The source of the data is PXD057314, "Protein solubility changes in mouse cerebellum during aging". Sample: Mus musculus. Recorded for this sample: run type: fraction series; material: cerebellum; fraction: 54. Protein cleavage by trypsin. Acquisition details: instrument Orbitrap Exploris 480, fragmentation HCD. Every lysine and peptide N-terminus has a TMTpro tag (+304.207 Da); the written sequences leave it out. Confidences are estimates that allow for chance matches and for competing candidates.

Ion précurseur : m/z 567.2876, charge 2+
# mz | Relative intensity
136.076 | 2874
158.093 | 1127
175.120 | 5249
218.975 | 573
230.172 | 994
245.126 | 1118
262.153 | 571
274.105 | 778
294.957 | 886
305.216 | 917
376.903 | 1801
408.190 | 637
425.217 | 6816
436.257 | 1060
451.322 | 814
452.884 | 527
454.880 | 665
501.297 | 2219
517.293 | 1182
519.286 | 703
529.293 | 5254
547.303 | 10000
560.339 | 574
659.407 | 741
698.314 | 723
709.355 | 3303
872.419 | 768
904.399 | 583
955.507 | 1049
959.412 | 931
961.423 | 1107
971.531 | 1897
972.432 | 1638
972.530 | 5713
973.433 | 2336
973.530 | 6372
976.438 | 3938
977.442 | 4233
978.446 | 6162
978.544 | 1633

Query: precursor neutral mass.
1132.561 Da, found by subtracting 1.00728 from the m/z and multiplying the difference by 2.

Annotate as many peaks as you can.
136.076 -> immonium Y | 158.093 -> y1-17 | 175.120 -> y1 | 245.126 -> y2-17 | 262.153 -> y2 | 274.105 -> internal ASD | 305.216 -> intact tag | 408.190 -> y3-17 | 425.217 -> y3 | 436.257 -> b1 | 698.314 -> y6 | 709.355 -> b4 | 872.419 -> b5

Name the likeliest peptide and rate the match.
MASDYSR - 0.95

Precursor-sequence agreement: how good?
Referenced to the computed m/z of 567.2827, the error is +8.7 ppm.

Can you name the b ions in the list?
b1, b4 and b5.

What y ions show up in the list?
y1, y2, y3 and y6.

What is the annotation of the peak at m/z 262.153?
m/z: 262.153 | Ion: y2 | Description: the last 2 residues (SR), charge 1+